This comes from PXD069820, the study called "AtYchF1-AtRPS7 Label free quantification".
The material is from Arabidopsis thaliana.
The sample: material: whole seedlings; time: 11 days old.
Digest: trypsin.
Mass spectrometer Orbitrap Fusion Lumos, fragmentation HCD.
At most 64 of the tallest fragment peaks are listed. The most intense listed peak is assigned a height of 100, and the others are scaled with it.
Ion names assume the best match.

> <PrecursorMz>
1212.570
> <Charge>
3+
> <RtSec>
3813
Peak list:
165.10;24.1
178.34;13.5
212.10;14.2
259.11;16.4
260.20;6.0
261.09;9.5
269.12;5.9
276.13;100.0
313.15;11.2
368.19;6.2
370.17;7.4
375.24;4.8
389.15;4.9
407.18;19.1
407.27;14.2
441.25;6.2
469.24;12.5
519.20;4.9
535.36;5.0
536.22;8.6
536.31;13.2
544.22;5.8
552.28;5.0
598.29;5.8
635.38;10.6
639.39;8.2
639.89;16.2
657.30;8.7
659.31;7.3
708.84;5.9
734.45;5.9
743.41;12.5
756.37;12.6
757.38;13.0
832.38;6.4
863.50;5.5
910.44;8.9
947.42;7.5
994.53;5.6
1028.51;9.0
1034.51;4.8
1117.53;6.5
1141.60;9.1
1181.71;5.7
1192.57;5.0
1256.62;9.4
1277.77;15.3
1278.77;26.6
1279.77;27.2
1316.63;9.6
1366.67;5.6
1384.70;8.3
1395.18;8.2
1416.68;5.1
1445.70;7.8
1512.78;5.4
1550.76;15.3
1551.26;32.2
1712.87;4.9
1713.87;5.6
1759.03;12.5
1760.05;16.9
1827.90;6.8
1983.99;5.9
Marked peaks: int PN (212.10), b2-NH3 (259.11), y2 (260.20), int ME (261.09), b2 (276.13), int PNT (313.15), int PNTG (370.17), b3 (407.18), y3 (407.27), int PNTGV (469.24), b4-NH3 (519.20), b4 (536.22), y4 (536.31), y5 (635.38), y6 (734.45), y7 (863.50), y8 (994.53), b21-H2O²⁺ (1117.53), y9 (1141.60), y21²⁺ (1192.57), y10 (1256.62), y23²⁺ (1316.63), y11-H2O (1366.67), y11 (1384.70), y12 (1512.78), y28²⁺ (1550.76), y28²⁺ M+1 (1551.26), y14 (1712.87), y14 M+1 (1713.87), y15 (1827.90), y17 (1983.99)
Likeliest peptide: FQMEPNTGVTFDDVAGVDEAKQDFMEVVEFLK
Confidence in the match: high
Other candidates: none in contention
Elemental formula: C162H243N37O54S2 | Monoisotopic mass: 3634.6848 Da | Intensity explained: 54% | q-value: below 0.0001 | Measured neutral mass: 3634.688 Da | Order taken from the database: F1-Q2, P5-V9, T10-F11, D12-A15, G16-V17, E19-A20, L31-K32
Probably mixed in: FSDGHIVPDFIADFISIPNGVLPPVLKPGVDISR [z=3] - y3 (375.24), b5 (544.22), b6 (657.30), y7 (743.41), b7 (756.37), y12 (1277.77)